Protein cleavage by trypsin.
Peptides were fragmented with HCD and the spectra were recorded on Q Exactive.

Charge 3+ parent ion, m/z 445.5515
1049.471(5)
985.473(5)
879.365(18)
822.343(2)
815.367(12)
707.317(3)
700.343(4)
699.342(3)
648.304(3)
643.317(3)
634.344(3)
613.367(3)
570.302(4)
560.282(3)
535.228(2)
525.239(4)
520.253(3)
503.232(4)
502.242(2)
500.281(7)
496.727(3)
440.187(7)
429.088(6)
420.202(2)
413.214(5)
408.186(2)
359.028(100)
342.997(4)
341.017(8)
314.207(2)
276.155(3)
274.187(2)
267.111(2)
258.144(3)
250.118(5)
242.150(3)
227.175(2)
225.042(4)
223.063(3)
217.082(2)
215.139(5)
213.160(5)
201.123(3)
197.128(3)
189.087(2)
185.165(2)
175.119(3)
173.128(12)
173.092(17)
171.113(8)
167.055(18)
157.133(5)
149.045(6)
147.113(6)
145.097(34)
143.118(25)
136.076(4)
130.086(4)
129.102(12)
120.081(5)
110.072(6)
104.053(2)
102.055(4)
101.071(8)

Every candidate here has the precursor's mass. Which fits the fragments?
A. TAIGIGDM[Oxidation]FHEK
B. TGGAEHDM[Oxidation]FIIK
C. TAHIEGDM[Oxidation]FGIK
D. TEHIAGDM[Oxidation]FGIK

Option A.

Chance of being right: 0.99
Ions assigned:
imm E: 102.055
imm M: 104.053
imm H: 110.072
imm F: 120.081
y1-18: 129.102
y1-17: 130.086
a2: 145.097
y1: 147.113
b2: 173.092
internal AIG: 242.150
y2-18: 258.144
y2: 276.155
y7-64^2: 408.186
y3: 413.214
y7^2: 440.187
y8^2: 496.727
y9^2: 525.239
y4: 560.282
y5-64: 643.317
y5: 707.317
y7-64: 815.367
y6: 822.343
y7: 879.365
y9-64: 985.473
y9: 1049.471